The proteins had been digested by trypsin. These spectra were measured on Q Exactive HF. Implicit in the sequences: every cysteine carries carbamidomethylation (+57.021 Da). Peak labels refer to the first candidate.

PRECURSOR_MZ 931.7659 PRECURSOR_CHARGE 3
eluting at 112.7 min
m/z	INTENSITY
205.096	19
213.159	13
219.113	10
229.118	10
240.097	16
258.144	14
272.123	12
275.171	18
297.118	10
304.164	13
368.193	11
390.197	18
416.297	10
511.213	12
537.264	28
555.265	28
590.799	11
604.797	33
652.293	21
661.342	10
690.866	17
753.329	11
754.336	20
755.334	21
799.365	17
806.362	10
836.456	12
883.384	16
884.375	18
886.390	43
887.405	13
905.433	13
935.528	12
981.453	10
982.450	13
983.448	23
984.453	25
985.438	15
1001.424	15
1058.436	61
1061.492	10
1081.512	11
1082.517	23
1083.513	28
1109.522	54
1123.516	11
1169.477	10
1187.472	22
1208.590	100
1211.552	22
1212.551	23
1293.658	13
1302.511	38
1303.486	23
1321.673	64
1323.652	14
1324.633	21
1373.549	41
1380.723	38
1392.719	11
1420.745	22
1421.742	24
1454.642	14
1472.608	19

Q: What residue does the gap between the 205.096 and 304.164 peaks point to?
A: The spacing of 99.068 matches valine (V), whose residue mass is 99.068.

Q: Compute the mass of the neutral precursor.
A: Neutral mass: 2792.276 Da; formula: (m/z − 1.00728) × 3.

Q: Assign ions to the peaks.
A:
275.171,y2 +QK
390.197,y3 +D
537.264,y4 +F
652.293,y5 +D
799.365,y6 +F
886.390,y7 +S
1001.424,y8 +D
1058.436,y9 +G
1187.472,y10 +E
1302.511,y11 +D
1373.549,y12 +A
1472.608,y13 +V
205.096,b2 +FG
304.164,b3 +V
1109.522,b9
555.265,b9++
1208.590,b10 +V
604.797,b10++
1321.673,b11 +I
661.342,b11++
1420.745,b12 +V
258.144,y2-NH3
1169.477,y10-H2O
213.159,VI internal
229.118,EV internal
1421.742,b12 M+1

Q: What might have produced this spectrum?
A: FGVYEDRLEVIVADEGDSFDFDQK
P(correct): 0.99

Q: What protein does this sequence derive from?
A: Serine-protein kinase RsbW (rsbW, A0ABN3ZH76), residues 71 to 94.